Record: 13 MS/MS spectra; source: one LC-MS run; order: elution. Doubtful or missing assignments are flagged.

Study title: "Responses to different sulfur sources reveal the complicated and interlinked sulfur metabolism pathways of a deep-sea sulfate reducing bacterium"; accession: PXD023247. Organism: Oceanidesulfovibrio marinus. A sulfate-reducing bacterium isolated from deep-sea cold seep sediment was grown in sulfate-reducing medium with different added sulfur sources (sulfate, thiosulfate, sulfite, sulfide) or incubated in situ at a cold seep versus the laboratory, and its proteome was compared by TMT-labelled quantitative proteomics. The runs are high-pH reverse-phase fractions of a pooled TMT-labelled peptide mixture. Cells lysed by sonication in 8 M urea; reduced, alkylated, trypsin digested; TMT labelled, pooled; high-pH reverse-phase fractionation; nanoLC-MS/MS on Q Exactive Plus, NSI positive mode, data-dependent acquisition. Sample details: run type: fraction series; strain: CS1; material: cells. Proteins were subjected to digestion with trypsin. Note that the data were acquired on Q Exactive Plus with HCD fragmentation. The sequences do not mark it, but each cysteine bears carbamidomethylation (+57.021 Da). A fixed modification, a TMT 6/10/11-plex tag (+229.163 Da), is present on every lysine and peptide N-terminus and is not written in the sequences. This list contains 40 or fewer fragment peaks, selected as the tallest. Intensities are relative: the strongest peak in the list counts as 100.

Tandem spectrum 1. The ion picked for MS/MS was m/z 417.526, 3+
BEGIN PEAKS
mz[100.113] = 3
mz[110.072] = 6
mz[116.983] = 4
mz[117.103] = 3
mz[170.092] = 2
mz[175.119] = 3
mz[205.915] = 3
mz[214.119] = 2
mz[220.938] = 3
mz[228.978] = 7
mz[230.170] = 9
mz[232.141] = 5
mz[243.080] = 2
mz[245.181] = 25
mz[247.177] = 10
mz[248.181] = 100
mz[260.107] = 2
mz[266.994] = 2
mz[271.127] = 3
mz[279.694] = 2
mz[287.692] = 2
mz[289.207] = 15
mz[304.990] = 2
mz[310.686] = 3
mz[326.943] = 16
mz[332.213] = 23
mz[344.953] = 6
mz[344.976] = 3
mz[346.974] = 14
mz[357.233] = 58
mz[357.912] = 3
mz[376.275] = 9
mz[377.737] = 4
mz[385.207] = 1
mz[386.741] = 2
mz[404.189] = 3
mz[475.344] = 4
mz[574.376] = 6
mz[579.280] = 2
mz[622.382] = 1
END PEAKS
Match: unidentified

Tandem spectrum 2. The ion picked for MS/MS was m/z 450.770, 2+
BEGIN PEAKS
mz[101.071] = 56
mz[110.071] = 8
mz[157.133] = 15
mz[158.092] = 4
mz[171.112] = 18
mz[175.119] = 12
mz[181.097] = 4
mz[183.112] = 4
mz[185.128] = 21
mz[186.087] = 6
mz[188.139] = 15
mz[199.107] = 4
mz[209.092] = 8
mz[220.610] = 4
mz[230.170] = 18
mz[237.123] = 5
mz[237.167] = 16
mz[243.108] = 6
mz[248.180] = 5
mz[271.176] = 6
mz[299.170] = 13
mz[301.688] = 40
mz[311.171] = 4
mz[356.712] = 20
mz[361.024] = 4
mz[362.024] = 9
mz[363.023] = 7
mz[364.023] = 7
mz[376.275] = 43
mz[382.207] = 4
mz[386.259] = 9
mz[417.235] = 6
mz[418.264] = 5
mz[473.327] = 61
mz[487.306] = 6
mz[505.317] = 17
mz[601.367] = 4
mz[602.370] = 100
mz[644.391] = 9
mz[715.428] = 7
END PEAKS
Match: no reliable match

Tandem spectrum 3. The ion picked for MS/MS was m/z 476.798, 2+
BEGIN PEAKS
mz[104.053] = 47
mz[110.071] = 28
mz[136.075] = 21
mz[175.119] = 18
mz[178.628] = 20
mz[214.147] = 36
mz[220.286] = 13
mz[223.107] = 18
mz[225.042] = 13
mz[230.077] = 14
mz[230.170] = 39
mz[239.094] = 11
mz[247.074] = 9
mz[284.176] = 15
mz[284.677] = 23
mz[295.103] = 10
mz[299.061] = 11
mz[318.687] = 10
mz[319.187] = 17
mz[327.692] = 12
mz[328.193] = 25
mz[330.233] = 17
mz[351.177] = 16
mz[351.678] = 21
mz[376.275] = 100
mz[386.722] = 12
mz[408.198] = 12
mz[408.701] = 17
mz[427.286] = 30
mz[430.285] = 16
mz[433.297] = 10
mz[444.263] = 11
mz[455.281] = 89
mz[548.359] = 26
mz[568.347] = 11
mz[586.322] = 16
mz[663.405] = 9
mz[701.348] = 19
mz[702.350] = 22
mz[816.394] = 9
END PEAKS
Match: unassigned

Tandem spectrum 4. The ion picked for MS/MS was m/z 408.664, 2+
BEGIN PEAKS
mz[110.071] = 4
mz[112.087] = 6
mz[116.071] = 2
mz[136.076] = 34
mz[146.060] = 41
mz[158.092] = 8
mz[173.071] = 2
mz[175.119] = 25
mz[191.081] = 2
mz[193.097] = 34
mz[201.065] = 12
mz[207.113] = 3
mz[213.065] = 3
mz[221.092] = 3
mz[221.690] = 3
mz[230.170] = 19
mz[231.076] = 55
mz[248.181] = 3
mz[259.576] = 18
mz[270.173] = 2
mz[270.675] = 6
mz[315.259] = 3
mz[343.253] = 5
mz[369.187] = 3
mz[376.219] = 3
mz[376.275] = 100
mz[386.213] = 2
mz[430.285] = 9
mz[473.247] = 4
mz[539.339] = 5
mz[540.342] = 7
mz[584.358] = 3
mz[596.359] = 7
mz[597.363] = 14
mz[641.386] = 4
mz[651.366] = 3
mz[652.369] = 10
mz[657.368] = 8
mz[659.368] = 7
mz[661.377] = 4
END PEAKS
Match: unassigned

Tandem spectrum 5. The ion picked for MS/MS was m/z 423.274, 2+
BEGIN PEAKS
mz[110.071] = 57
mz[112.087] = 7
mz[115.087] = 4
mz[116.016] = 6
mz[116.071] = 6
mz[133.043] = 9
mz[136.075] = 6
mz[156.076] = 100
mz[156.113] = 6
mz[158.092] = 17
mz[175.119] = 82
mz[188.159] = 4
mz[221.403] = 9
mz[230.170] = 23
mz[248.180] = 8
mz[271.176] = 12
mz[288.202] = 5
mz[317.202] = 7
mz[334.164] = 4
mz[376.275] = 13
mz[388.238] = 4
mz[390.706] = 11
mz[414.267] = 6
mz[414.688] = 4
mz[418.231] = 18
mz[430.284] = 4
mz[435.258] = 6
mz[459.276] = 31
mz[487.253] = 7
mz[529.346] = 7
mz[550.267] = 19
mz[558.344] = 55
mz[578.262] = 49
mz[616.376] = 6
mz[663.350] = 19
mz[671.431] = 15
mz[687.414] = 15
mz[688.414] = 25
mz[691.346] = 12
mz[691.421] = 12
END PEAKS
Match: no confident match

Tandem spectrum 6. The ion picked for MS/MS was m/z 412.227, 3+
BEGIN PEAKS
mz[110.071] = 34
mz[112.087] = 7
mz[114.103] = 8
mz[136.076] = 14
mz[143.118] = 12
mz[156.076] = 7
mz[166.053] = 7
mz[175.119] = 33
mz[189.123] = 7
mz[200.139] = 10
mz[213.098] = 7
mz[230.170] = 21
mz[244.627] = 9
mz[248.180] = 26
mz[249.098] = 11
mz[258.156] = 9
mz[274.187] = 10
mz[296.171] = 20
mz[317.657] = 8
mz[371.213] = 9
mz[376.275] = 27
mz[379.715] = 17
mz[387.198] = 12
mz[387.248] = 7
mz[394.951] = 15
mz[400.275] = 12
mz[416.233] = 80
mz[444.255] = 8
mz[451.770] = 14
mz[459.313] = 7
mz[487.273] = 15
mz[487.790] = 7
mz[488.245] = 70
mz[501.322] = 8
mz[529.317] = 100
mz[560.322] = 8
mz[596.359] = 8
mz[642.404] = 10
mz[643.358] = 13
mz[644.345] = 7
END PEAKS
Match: no peptide assigned

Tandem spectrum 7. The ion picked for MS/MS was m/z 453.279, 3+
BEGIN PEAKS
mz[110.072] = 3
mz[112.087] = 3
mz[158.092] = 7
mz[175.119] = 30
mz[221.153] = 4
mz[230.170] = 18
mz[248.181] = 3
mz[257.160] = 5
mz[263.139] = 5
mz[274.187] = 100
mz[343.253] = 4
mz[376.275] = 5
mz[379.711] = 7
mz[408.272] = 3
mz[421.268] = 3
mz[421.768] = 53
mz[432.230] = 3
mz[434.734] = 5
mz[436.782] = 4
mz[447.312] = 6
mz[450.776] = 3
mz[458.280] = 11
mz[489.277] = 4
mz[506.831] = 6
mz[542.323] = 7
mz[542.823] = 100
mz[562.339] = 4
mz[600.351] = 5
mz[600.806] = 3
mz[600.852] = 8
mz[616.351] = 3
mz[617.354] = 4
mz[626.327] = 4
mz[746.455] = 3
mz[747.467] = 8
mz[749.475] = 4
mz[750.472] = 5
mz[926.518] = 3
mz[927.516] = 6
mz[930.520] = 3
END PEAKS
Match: LDKGPDVR (prob. 0.90)
Annotation:
BEGIN PEAKS
mz[110.072] = 3 n/a
mz[112.087] = 3 imm. R-NH3
mz[158.092] = 7 y1-NH3+
mz[175.119] = 30 y1+
mz[221.153] = 4 n/a
mz[230.170] = 18 tag ion
mz[248.181] = 3 n/a
mz[257.160] = 5 y2-NH3+
mz[263.139] = 5 y5-H2O++
mz[274.187] = 100 y2+
mz[343.253] = 4 b1+
mz[376.275] = 5 n/a
mz[379.711] = 7 n/a
mz[408.272] = 3 b3++
mz[421.268] = 3 n/a
mz[421.768] = 53 n/a
mz[432.230] = 3 n/a
mz[434.734] = 5 n/a
mz[436.782] = 4 b4++
mz[447.312] = 6 n/a
mz[450.776] = 3 y6++
mz[458.280] = 11 b2+
mz[489.277] = 4 n/a
mz[506.831] = 6 n/a
mz[542.323] = 7 n/a
mz[542.823] = 100 b6++
mz[562.339] = 4 n/a
mz[600.351] = 5 n/a
mz[600.806] = 3 n/a
mz[600.852] = 8 n/a
mz[616.351] = 3 n/a
mz[617.354] = 4 n/a
mz[626.327] = 4 n/a
mz[746.455] = 3 n/a
mz[747.467] = 8 n/a
mz[749.475] = 4 n/a
mz[750.472] = 5 n/a
mz[926.518] = 3 n/a
mz[927.516] = 6 n/a
mz[930.520] = 3 n/a
END PEAKS

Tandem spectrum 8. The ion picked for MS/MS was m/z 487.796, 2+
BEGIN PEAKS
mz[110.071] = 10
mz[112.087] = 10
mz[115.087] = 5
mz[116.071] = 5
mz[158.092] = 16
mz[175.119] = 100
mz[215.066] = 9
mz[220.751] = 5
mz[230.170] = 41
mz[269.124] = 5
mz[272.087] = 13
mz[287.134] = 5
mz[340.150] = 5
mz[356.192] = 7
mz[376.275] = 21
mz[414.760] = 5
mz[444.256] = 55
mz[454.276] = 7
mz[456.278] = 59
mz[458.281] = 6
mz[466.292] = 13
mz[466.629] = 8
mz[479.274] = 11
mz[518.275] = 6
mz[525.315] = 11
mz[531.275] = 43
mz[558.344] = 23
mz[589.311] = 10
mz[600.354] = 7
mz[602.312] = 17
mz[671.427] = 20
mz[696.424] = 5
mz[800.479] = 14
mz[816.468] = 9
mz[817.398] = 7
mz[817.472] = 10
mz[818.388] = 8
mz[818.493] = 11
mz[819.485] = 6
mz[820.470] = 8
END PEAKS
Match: GGLTLER (prob. 0.35)
Annotation:
BEGIN PEAKS
mz[110.071] = 10 n/a
mz[112.087] = 10 imm. R-NH3
mz[115.087] = 5 n/a
mz[116.071] = 5 n/a
mz[158.092] = 16 y1-NH3+
mz[175.119] = 100 y1+
mz[215.066] = 9 n/a
mz[220.751] = 5 n/a
mz[230.170] = 41 tag ion
mz[269.124] = 5 n/a
mz[272.087] = 13 n/a
mz[287.134] = 5 y2-NH3+
mz[340.150] = 5 n/a
mz[356.192] = 7 n/a
mz[376.275] = 21 n/a
mz[414.760] = 5 n/a
mz[444.256] = 55 n/a
mz[454.276] = 7 n/a
mz[456.278] = 59 n/a
mz[458.281] = 6 n/a
mz[466.292] = 13 n/a
mz[466.629] = 8 n/a
mz[479.274] = 11 parent-NH3++
mz[518.275] = 6 n/a
mz[525.315] = 11 n/a
mz[531.275] = 43 n/a
mz[558.344] = 23 b4+
mz[589.311] = 10 n/a
mz[600.354] = 7 n/a
mz[602.312] = 17 n/a
mz[671.427] = 20 b5+
mz[696.424] = 5 n/a
mz[800.479] = 14 b6+
mz[816.468] = 9 n/a
mz[817.398] = 7 n/a
mz[817.472] = 10 n/a
mz[818.388] = 8 n/a
mz[818.493] = 11 n/a
mz[819.485] = 6 n/a
mz[820.470] = 8 n/a
END PEAKS

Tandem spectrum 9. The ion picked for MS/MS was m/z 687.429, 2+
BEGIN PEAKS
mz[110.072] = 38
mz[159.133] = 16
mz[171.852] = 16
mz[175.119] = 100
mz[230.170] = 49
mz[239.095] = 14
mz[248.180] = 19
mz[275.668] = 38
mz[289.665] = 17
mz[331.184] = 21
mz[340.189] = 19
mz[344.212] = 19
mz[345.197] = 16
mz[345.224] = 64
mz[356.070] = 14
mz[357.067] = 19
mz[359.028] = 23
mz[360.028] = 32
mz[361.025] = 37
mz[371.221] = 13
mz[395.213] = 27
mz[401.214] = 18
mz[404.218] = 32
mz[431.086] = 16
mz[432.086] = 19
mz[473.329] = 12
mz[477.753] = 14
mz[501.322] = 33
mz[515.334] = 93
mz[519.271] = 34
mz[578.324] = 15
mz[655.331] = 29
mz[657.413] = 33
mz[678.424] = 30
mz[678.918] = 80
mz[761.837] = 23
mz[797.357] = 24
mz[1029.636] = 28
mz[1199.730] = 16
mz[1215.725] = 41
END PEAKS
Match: unknown

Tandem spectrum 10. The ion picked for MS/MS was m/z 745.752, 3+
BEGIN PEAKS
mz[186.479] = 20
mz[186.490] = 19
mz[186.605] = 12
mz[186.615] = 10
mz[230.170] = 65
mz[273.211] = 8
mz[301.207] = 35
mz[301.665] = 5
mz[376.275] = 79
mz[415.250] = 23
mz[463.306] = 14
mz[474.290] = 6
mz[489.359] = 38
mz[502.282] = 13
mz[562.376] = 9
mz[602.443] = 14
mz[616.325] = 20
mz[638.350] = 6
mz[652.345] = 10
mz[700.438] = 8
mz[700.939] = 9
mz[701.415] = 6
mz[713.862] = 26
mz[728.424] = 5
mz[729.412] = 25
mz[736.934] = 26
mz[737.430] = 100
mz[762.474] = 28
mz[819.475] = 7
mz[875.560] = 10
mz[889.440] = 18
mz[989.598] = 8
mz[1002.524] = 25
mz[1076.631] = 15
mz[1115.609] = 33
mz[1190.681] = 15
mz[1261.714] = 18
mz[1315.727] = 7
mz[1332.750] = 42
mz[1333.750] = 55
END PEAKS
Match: RFGESTEPGILEQVSK (prob. 0.80)
Annotation:
BEGIN PEAKS
mz[186.479] = 20 n/a
mz[186.490] = 19 n/a
mz[186.605] = 12 n/a
mz[186.615] = 10 n/a
mz[230.170] = 65 tag ion
mz[273.211] = 8 n/a
mz[301.207] = 35 n/a
mz[301.665] = 5 n/a
mz[376.275] = 79 y1+
mz[415.250] = 23 n/a
mz[463.306] = 14 y2+
mz[474.290] = 6 n/a
mz[489.359] = 38 n/a
mz[502.282] = 13 n/a
mz[562.376] = 9 y3+
mz[602.443] = 14 n/a
mz[616.325] = 20 n/a
mz[638.350] = 6 n/a
mz[652.345] = 10 b10++
mz[700.438] = 8 n/a
mz[700.939] = 9 n/a
mz[701.415] = 6 n/a
mz[713.862] = 26 n/a
mz[728.424] = 5 n/a
mz[729.412] = 25 n/a
mz[736.934] = 26 n/a
mz[737.430] = 100 n/a
mz[762.474] = 28 n/a
mz[819.475] = 7 y5+
mz[875.560] = 10 n/a
mz[889.440] = 18 n/a
mz[989.598] = 8 n/a
mz[1002.524] = 25 n/a
mz[1076.631] = 15 n/a
mz[1115.609] = 33 n/a
mz[1190.681] = 15 n/a
mz[1261.714] = 18 n/a
mz[1315.727] = 7 n/a
mz[1332.750] = 42 n/a
mz[1333.750] = 55 n/a
END PEAKS
Looks chimeric with: ANSNLCILK, charge 2, m/z 745.94; its peaks: 415.250: b2+ | 489.359: y2+ | 502.282: b3+ | 602.443: y3+ | 616.325: b4+ | 729.412: b5+ | 762.474: y4+ | 875.560: y5+ | 889.440: b6+ | 989.598: y6+ | 1002.524: b7+ | 1076.631: y7+ | 1115.609: b8+ | 1190.681: y8+

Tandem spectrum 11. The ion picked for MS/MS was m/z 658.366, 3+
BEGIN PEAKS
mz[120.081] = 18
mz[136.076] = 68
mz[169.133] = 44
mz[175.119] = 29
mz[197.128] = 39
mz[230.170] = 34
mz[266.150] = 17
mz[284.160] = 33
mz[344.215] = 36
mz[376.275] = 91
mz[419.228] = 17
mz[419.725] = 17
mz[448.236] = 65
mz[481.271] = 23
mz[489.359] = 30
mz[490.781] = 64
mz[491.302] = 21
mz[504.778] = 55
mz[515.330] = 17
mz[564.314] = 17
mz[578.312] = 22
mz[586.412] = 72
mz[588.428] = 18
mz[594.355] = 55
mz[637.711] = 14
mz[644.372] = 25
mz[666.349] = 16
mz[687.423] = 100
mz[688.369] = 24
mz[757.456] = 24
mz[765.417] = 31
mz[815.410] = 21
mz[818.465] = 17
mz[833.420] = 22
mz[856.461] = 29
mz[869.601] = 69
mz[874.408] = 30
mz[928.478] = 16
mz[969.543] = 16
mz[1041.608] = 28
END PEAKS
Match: TGETAGSVGGGLLEAAVVR (prob. 0.90) or NHLPM(+15.99)GLFMPVDK (prob. 0.05)
Annotation, taking the likeliest candidate:
BEGIN PEAKS
mz[120.081] = 18 n/a
mz[136.076] = 68 n/a
mz[169.133] = 44 n/a
mz[175.119] = 29 y1+
mz[197.128] = 39 n/a
mz[230.170] = 34 tag ion
mz[266.150] = 17 n/a
mz[284.160] = 33 n/a
mz[344.215] = 36 n/a
mz[376.275] = 91 n/a
mz[419.228] = 17 n/a
mz[419.725] = 17 n/a
mz[448.236] = 65 n/a
mz[481.271] = 23 n/a
mz[489.359] = 30 n/a
mz[490.781] = 64 n/a
mz[491.302] = 21 n/a
mz[504.778] = 55 n/a
mz[515.330] = 17 y5+
mz[564.314] = 17 n/a
mz[578.312] = 22 n/a
mz[586.412] = 72 n/a
mz[588.428] = 18 n/a
mz[594.355] = 55 n/a
mz[637.711] = 14 n/a
mz[644.372] = 25 y6+
mz[666.349] = 16 n/a
mz[687.423] = 100 n/a
mz[688.369] = 24 n/a
mz[757.456] = 24 y7+
mz[765.417] = 31 n/a
mz[815.410] = 21 b7-H2O+
mz[818.465] = 17 n/a
mz[833.420] = 22 b7+
mz[856.461] = 29 n/a
mz[869.601] = 69 n/a
mz[874.408] = 30 n/a
mz[928.478] = 16 n/a
mz[969.543] = 16 n/a
mz[1041.608] = 28 y11+
END PEAKS
Looks chimeric with: IYCVYVAPNEEMVR, charge 3, m/z 658.00; its peaks: 666.349: b3+ | 765.417: b4+ | 874.408: y7+ | 928.478: b5+

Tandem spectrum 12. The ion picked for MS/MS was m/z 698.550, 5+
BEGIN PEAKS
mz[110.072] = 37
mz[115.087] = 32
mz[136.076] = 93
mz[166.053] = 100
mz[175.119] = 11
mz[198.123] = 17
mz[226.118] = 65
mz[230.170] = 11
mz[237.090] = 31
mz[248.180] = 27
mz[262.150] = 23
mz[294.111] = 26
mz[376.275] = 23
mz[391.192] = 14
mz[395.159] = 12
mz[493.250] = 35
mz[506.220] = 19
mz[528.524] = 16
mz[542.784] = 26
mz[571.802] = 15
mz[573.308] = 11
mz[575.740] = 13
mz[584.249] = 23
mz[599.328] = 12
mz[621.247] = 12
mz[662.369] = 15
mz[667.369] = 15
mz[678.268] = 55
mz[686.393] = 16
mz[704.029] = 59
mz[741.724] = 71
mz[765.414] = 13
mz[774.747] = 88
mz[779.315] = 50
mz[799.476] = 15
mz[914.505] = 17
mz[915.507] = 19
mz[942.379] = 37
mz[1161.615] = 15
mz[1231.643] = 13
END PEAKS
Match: unassigned

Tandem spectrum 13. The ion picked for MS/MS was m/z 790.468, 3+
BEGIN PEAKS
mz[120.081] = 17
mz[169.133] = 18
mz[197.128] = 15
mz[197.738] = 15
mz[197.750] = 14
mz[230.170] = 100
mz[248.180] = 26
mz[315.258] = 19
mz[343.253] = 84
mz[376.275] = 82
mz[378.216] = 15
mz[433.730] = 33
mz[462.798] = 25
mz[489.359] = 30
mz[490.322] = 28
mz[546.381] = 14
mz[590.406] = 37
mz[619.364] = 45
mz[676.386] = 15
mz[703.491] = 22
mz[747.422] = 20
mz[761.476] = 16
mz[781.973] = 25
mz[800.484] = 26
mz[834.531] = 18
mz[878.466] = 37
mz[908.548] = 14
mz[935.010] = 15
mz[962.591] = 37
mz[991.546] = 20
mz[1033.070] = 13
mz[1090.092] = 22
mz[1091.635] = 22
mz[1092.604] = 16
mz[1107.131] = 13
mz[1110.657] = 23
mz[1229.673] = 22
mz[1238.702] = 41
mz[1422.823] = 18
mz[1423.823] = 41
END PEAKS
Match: no confident match